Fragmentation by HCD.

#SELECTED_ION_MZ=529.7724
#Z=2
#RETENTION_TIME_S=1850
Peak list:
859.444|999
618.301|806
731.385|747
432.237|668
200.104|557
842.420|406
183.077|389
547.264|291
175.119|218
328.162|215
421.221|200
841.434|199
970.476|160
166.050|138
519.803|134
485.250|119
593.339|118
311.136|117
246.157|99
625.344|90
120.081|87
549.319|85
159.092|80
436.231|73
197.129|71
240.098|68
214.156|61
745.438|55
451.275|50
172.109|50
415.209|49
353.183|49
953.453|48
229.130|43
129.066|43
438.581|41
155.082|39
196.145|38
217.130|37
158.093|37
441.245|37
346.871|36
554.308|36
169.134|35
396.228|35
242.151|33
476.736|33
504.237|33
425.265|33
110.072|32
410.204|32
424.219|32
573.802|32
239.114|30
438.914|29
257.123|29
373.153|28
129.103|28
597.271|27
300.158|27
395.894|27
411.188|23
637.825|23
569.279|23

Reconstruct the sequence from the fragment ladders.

Since the precursor at m/z 529.7724 has charge 2+, its neutral mass is 1057.530 Da.

y series read C-terminus first; origin at water plus a proton (19.018):
y1 175.119: +156.101 = R
y2 246.157: +71.038 = A
y3 432.237: +186.080 = W
y4 547.264: +115.027 = D
y5 618.301: +71.037 = A
y6 731.385: +113.084 = L/I
y7 859.444: +128.059 = Q
Delta (MH+ - last y): 199.09 = perhaps A + Q (order unknown)

The b series goes from the N-terminus, and its starting value is a proton (1.007):
b2 200.104: +199.097 = perhaps A + Q (order unknown)
b3 328.162: +128.058 = Q
b4 441.245: +113.083 = L/I

The steps fix [199.097 Da]QLADWAR, where a mass stands for residues that they leave open. L is written for L/I.

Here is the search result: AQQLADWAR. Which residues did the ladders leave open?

AQ weighs 199.096, for the gap of 199.097.
The whole peptide comes to 1057.530 Da, against 1057.530 measured.

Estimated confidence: firm
Peak identities:
158.09	y1-NH3
159.09	imm(W)
172.11	a2
175.12	y1
183.08	b2-NH3
200.10	b2
214.16	int(QL-CO)
229.13	y2-NH3
242.15	int(QL)
246.16	y2
257.12	int(QQ)
300.16	int(LAD)
311.14	b3-NH3
328.16	b3
373.15	int(ADW)
415.21	y3-NH3
421.22	y7-H2O++
424.22	b4-NH3
432.24	y3
441.25	b4
485.25	y8-H2O++
547.26	y4
618.30	y5
731.39	y6
841.43	y7-H2O
842.42	y7-NH3
859.44	y7
970.48	y8-NH3